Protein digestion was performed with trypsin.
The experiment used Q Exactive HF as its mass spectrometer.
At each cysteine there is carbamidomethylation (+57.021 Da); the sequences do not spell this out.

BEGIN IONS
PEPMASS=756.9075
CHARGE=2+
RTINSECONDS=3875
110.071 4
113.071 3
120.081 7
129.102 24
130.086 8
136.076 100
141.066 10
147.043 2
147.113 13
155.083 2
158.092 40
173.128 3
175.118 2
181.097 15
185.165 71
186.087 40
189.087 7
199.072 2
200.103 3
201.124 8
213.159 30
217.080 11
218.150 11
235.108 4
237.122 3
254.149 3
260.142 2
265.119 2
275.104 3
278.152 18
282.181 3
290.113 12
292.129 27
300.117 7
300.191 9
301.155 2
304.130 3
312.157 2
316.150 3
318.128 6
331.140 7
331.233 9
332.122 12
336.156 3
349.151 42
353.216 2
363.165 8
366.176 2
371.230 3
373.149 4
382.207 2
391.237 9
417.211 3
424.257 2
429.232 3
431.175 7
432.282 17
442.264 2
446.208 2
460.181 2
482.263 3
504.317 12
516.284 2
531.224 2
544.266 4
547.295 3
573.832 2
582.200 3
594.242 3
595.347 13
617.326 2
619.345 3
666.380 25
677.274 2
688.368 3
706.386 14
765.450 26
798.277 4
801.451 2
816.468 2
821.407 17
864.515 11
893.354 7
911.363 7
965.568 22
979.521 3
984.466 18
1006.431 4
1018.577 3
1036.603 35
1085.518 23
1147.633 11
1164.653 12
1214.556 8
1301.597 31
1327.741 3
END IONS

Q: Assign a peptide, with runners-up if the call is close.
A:
1) NAYQATVVAYTLAK (near certain, 99%)

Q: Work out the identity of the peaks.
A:
147.113: y1
218.150: y2
331.233: y3
432.282: y4
595.347: y5
666.380: y6
765.450: y7
864.515: y8
965.568: y9
1036.603: y10
1164.653: y11
1327.741: y12
186.087: b2
349.151: b3
129.102: y1-H2O
130.086: y1-NH3
201.124: y2-NH3
1147.633: y11-NH3
573.832: y11-H2O++
331.140: b3-H2O
332.122: b3-NH3
460.181: b4-NH3
531.224: b5-NH3
158.092: a2
200.103: internal QA
235.108: internal AY
237.122: internal YT-CO
265.119: internal YT
282.181: internal TVV-H2O
292.129: internal YQ
300.191: internal TVV
336.156: internal AYT
363.165: internal AYQ
371.230: internal ATVV
136.076: immonium Y

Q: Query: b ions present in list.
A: b2 and b3.